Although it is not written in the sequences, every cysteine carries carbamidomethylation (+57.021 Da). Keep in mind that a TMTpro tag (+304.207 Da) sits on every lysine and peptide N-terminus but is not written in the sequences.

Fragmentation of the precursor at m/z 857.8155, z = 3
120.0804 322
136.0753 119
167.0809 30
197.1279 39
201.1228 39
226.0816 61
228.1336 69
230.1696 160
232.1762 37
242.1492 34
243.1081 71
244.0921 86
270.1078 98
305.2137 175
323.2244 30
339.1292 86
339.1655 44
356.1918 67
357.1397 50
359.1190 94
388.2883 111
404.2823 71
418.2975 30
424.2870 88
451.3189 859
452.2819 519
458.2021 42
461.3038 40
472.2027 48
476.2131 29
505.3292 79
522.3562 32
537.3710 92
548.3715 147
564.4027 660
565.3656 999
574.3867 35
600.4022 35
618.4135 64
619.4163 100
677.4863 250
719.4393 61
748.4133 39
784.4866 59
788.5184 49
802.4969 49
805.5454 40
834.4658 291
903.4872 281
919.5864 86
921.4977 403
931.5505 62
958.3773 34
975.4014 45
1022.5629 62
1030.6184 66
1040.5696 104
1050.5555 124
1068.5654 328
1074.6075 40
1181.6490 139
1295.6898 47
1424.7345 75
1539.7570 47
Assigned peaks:
y1 +K 451.32
y2 +I 564.40
y3 +L 677.49
y4 +Q 805.55
y5 +N 919.59
b1 +F 452.28
b2 +L 565.37
b4 +PG 719.44
b5 +D 834.47
b6 +S 921.50
b7 +F 1068.57
b8 +L 1181.65
b9 +N 1295.69
b10 +E 1424.73
b11 +D 1539.76
y4-NH3 788.52
b6-H2O 903.49
b7-H2O 1050.56
a1 424.29
a2 537.37
a7 1040.57
internal NE-H2O 226.08
internal LN 228.13
internal QL 242.15
internal NQ 243.11
internal NE 244.09
internal PGD 270.11
internal LNQ 356.19
internal PGDS 357.14
internal NED 359.12
internal LNED 472.20
imm(F) 120.08
tag ion 305.21
Peptide matches: {"FLPGDSFLNEDLNQLIK": "99%"}
Mods: only the fixed ones | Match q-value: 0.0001 | Source protein: Nucleolar complex protein 3 homolog (Noc3l, Q8VI84) | Protein positions: 760-776 | Organism: Mus musculus | Observed mass: 2570.425 Da

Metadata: Species: Mus musculus. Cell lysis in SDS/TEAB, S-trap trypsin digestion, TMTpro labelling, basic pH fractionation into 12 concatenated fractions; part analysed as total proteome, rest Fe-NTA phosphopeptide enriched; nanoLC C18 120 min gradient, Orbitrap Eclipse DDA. Conditions of this sample: material: chondrocytes; extract: total protein (unenriched); fraction: 11. The digest was prepared with trypsin.